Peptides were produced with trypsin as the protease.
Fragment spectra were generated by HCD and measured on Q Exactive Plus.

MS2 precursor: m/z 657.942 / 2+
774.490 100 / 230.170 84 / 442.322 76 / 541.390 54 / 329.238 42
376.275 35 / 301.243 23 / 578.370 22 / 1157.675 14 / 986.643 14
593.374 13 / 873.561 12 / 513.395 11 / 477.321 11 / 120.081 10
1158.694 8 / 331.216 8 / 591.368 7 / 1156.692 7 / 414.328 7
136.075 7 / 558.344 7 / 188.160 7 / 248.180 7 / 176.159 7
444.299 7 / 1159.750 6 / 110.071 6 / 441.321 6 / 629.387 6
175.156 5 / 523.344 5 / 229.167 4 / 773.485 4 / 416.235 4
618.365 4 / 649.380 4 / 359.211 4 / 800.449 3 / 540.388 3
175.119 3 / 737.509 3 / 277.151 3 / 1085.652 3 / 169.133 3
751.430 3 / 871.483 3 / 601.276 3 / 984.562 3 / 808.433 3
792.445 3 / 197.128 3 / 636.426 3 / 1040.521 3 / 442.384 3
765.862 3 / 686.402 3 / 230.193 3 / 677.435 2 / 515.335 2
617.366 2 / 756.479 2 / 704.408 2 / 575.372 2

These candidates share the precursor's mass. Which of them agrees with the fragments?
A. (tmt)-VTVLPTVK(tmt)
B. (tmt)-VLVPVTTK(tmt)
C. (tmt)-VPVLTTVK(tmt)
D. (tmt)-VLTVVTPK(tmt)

Candidate B: (tmt)-VLVPVTTK(tmt). b and y ions with a match: 3 for A, 11 for B, 4 for C and 5 for D.

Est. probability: 0.99
Fragment assignments: {"169.13": "int. VP-CO", "197.13": "int. VP", "230.17": "whole tag", "301.24": "a1", "329.24": "b1", "376.28": "y1", "414.33": "a2", "442.32": "b2", "477.32": "y2", "513.40": "a3", "541.39": "b3", "578.37": "y3", "677.44": "y4", "737.51": "b5", "756.48": "y5-H2O", "774.49": "y5", "873.56": "y6", "986.64": "y7"}